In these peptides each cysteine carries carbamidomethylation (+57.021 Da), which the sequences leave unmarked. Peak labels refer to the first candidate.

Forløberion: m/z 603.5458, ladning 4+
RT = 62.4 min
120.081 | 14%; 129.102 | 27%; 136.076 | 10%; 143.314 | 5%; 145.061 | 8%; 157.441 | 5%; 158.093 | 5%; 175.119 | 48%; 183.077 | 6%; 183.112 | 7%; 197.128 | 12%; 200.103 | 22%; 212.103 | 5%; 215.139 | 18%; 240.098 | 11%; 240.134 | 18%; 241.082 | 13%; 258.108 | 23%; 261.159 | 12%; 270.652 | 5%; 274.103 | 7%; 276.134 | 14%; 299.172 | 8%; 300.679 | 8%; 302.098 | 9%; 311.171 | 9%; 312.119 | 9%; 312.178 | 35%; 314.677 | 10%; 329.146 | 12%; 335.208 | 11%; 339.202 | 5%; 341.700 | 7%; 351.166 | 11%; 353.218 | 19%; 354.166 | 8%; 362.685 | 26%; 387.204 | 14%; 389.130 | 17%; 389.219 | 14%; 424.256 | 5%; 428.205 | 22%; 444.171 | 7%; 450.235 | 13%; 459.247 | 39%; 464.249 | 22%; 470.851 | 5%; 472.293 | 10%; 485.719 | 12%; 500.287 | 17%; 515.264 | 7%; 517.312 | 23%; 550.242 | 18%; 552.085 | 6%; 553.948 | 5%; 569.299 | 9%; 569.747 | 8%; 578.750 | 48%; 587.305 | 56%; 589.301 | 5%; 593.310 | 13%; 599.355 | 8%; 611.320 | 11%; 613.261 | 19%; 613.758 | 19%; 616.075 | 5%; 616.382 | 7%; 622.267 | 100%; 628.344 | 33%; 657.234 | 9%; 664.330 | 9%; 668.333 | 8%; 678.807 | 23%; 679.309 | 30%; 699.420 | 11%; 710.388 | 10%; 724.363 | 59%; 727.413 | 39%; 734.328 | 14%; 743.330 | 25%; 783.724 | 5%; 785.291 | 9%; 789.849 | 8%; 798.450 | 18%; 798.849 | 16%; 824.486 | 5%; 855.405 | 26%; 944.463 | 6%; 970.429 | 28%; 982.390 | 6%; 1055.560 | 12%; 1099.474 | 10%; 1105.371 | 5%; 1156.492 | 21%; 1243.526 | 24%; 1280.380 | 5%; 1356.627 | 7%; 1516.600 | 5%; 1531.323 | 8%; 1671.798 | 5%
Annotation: 175.12 y1, 312.18 y2, 459.25 y3, 587.31 y4, 724.36 y5, 362.69 y5²⁺, 855.41 y6, 428.21 y6²⁺, 970.43 y7, 485.72 y7²⁺, 1099.47 y8, 550.24 y8²⁺, 1156.49 y9, 578.75 y9²⁺, 1243.53 y10, 622.27 y10²⁺, 678.81 y11²⁺, 743.33 y12²⁺, 240.13 b2, 353.22 b3, 500.29 b4, 628.34 b5, 314.68 b5²⁺, 727.41 b6, 798.45 b7, 1055.56 b9, 158.09 y1-NH3, 569.75 y9-H2O²⁺, 613.26 y10-H2O²⁺, 613.76 y10-NH3²⁺, 734.33 y12-H2O²⁺, 798.85 y13-NH3²⁺, 335.21 b3-H2O, 611.32 b5-NH3, 710.39 b6-NH3, 472.29 a4, 699.42 a6, 145.06 int SG, 200.10 int AQ, 240.10 int QE-H2O, 258.11 int QE, 261.16 int IF, 274.10 int SGE, 276.13 int FQ, 299.17 int QVA, 302.10 int GED, 329.15 int AQE, 389.13 int SGED, 389.22 int IFQ, 517.31 int KIFQ, 120.08 imm(F), 679.31 y11²⁺ M+1
Peptide candidates: {"(pyro)-QKIFQVAQELSGEDMHQFHR": 0.99}
Modified residues: cyclisation to pyroglutamate on the N-terminus | Elemental formula: C106H159N31O32S | Calculated monoisotopic mass: 2410.1488 Da | Error: +2.2 ppm | Bond coverage: 18 of 19 | Precursor neutral mass: 2410.154 Da | Stretches of unproven order: Q1-K2

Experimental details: Origin (species): Homo sapiens. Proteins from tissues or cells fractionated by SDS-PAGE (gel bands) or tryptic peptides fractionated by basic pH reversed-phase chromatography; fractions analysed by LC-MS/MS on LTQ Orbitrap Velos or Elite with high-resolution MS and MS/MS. Experimental condition: clinical group: histologically normal; time: fetal; material: ovary; extract: basic reversed-phase peptide fractionation; method: basic reversed-phase fractionation, LTQ Orbitrap Elite; fraction: 22. Proteolysis was carried out with trypsin. How were the ions fragmented? By HCD.